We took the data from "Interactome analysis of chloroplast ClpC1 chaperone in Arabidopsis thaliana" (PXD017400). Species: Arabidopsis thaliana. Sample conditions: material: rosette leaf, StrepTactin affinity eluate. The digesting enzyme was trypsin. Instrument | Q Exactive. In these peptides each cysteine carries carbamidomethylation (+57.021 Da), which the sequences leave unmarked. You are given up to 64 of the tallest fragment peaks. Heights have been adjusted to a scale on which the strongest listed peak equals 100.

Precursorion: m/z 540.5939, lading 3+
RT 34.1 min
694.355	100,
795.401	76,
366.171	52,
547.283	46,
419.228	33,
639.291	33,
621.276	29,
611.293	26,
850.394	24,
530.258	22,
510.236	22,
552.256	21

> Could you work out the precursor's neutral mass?
1618.760 Da. Working: subtract the proton mass 1.00728 from the m/z, then multiply by 3.

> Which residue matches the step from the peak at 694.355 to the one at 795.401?
The step is 101.046; threonine (T) has residue mass 101.048 and matches it.

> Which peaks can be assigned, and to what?
ion	m/z
y4+	419.23
y5+ +Q	547.28
y6+ +F	694.36
y7+ +T	795.40
b4+	552.26
b5+ +S	639.29
y5-NH3+	530.26
b5-H2O+	621.28
a5+	611.29

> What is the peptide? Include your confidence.
HDIWSWTFQNSAK
Confidence in the match: very high
Close rivals: none close

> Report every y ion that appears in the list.
y4, y5, y6 and y7.